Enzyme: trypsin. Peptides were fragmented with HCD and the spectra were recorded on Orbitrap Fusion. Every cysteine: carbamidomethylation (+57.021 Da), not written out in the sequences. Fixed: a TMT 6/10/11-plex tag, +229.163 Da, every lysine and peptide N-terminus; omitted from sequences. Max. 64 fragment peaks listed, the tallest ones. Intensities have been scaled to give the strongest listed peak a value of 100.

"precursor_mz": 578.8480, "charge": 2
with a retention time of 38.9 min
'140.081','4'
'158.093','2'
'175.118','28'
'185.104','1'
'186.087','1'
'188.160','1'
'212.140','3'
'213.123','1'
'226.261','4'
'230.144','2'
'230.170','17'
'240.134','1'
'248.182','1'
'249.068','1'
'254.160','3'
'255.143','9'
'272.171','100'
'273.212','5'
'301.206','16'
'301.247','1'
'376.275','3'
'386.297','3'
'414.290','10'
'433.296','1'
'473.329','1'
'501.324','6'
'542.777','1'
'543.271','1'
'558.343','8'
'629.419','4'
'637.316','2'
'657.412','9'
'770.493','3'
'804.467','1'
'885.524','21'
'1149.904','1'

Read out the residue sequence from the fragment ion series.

In neutral form, the 2+ precursor at m/z 578.8480 has a mass of 1155.681 Da.

b fragments, read from the N-terminus, starting with one proton (1.007):
b1 301.206: +300.199 = A with the terminal +229.16
b2 414.290: +113.084 = L/I
b3 501.324: +87.034 = S
b4 558.343: +57.019 = G
b5 657.412: +99.069 = V
b6 770.493: +113.081 = L/I
b7 885.524: +115.031 = D
Between the last b ion and the whole peptide (MH+ - H2O): 253.15 = a gap that could be P + R

From these steps alone: ALSGVLD[253.15 Da]. Each L may be isoleucine.

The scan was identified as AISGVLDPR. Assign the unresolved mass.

253.15 Da is PR, whose residues add up to 253.154.
The peptide's calculated mass is 1155.681 Da.

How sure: 99%
Peaks accounted for: 175.118 = y1; 272.171 = y2; 301.206 = b1; 414.290 = b2; 501.324 = b3; 558.343 = b4; 657.412 = b5; 770.493 = b6; 885.524 = b7; 158.093 = y1-NH3; 254.160 = y2-H2O; 255.143 = y2-NH3; 273.212 = a1; 386.297 = a2; 473.329 = a3; 629.419 = a5; 230.170 = cleaved tag